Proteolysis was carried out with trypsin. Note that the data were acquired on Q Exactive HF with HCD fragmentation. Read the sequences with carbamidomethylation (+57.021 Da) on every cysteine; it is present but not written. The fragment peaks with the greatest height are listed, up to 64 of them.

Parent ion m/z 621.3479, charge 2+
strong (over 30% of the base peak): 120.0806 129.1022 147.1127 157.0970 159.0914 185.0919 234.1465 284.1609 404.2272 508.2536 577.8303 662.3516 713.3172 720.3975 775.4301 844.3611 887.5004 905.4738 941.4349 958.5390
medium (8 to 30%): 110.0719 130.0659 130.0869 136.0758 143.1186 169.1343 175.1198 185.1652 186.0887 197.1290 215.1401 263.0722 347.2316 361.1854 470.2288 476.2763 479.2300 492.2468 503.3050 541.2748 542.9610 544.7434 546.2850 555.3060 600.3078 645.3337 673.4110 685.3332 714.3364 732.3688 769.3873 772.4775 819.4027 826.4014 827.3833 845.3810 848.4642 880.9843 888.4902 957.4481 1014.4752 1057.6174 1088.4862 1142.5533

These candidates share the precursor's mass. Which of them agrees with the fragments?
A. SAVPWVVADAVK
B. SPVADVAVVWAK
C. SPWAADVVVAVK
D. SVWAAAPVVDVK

SPVADVAVVWAK, choice B.

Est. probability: 99%
Peak assignments: 147.1127: y1 | 404.2272: y3 | 503.3050: y4 | 673.4110: y6 | 772.4775: y7 | 887.5004: y8 | 958.5390: y9 | 1057.6174: y10 | 577.8303: y11 2+ | 185.0919: b2 | 284.1609: b3 | 470.2288: b5 | 129.1022: y1-H2O | 130.0869: y1-NH3 | 157.0970: a2 | 159.0914: Imm-W